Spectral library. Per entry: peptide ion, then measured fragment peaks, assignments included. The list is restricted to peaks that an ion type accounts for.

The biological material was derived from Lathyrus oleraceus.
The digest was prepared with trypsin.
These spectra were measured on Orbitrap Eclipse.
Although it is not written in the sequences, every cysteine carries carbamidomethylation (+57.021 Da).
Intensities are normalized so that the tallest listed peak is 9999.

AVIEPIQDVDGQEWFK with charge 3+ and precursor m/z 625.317
120.081;799 imm. F
129.102;652 y1-H2O
130.086;660 y1-NH3
143.118;4191 a2
147.113;983 y1
159.092;859 imm. W
171.113;1615 b2
183.149;2656 internal-PI-CO
211.144;1106 internal-PI
215.139;629 internal-IE-CO
243.134;1439 internal-IE
244.093;1083 internal-QD
284.198;1457 b3
294.182;2114 y2
339.204;1852 internal-PIQ
340.188;1203 internal-IEP
413.241;1755 b4
430.158;1003 internal-DGQE
454.231;5678 internal-PIQD
480.262;2013 y3
510.293;1272 b5
609.305;1672 y4
617.280;621 y10-H2O 2+
623.378;1241 b6
668.328;654 internal-PIQDVD
731.357;1023 y12 2+
794.384;4567 y6
866.462;1423 b8
891.403;658 y7-H2O
909.413;9999 y7
1008.479;1604 y8
1123.506;3081 y9
1234.541;970 y10-NH3
1251.565;1182 y10
P(correct): 0.99

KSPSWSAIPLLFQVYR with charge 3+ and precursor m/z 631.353
120.081;1413 imm. F
136.076;530 imm. Y
159.092;599 imm. W
175.119;1233 y1
183.149;3498 internal-IP-CO
211.144;2286 internal-IP
276.135;623 internal-FQ
321.156;350 y2-NH3
324.229;884 internal-IPL
338.183;1016 y2
363.683;365 b7-H2O 2+
371.174;451 internal-PSW
437.251;1446 y3
518.304;1715 y8 2+
529.242;1137 internal-PSWSA
548.285;339 y4-NH3
565.311;2749 y4
642.326;858 internal-PSWSAI
655.321;978 b6-H2O
673.333;451 b6
712.379;7460 y5
716.375;469 a7
726.359;1232 b7-H2O
744.368;5283 b7
825.462;6952 y6
829.457;715 a8
839.442;935 b8-H2O
857.452;4462 b8
938.546;2693 y7
1035.597;9999 y8
1067.585;1576 b10
P(correct): 0.99

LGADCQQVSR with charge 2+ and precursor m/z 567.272
86.096;2563 imm. L/I
101.071;598 imm. Q
133.043;497 imm. C(cam)
143.118;1283 a2
171.113;5058 b2
175.119;1648 y1
187.072;369 internal-AD
242.151;1228 b3
244.093;784 internal-GAD
262.152;5561 y2
276.066;817 internal-DC
289.098;544 internal-CQ
347.103;427 internal-ADC
357.178;1590 b4
361.221;3798 y3
380.675;673 y6-NH3 2+
389.189;1764 y6 2+
404.125;727 internal-DCQ
417.157;413 internal-CQQ
438.190;607 y7-NH3 2+
446.702;1169 y7 2+
472.253;667 y4-NH3
482.222;715 y8 2+
489.280;4934 y4
510.732;683 y9 2+
532.184;591 internal-DCQQ
558.271;425 precursor-H2O 2+
600.312;1326 y5-NH3
617.338;5751 y5
760.342;864 y6-NH3
777.369;8417 y6
875.370;604 y7-NH3
892.395;8891 y7
963.432;4179 y8
1002.443;393 y9-H2O
1003.428;486 y9-NH3
1020.453;9999 y9
P(correct): 0.99